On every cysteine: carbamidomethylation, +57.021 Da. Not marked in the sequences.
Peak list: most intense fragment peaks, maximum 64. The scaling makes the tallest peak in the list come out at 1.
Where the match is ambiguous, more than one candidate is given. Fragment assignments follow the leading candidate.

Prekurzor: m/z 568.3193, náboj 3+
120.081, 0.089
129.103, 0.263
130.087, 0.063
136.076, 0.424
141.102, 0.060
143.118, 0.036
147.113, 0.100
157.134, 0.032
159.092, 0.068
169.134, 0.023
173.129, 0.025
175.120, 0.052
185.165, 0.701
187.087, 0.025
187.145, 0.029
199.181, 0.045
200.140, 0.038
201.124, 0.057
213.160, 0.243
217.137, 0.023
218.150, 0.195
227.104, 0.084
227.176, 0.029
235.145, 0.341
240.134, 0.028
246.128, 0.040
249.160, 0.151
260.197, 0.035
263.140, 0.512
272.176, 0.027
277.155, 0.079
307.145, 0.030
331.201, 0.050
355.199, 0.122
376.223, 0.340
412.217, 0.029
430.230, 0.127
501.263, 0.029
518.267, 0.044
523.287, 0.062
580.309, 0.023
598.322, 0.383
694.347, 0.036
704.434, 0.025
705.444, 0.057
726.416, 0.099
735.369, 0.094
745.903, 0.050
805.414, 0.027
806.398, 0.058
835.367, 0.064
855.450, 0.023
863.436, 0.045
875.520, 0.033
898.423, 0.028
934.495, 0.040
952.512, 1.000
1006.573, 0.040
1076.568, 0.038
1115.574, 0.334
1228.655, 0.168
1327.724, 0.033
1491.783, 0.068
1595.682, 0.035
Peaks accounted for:
* 147.113 = y1
* 218.150 = y2
* 430.230 = y4
* 501.263 = y5
* 598.322 = y6
* 726.416 = y7
* 855.450 = y8
* 952.512 = y9
* 1115.574 = y10
* 1228.655 = y11
* 1327.724 = y12
* 745.903 = y13++
* 213.160 = b2
* 376.223 = b3
* 129.103 = y1-H2O
* 130.087 = y1-NH3
* 200.140 = y2-H2O
* 201.124 = y2-NH3
* 412.217 = y4-H2O
* 580.309 = y6-H2O
* 355.199 = y7-NH3++
* 934.495 = y9-H2O
* 185.165 = a2
* 227.104 = internal PE
* 235.145 = internal YV-CO
* 249.160 = internal IY-CO
* 263.140 = internal YV
* 277.155 = internal IY
* 523.287 = internal PEKPA
* 136.076 = imm(Y)
First choice: VIYVLYPEKPAPDAK (0.99)
Formula: C82H127N17O22 | Calculated mass: 1701.9342 Da | Share of listed intensity explained: 81% | Stretches of unproven order: V1-I2, P12-D13

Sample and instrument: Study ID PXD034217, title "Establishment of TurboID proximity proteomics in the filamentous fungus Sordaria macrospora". The sample derives from Sordaria macrospora. Digest: trypsin. Mass spectrometer: Q Exactive HF. Multiply charged fragments may be listed at their singly charged m/z, since the data were charge-deconvoluted.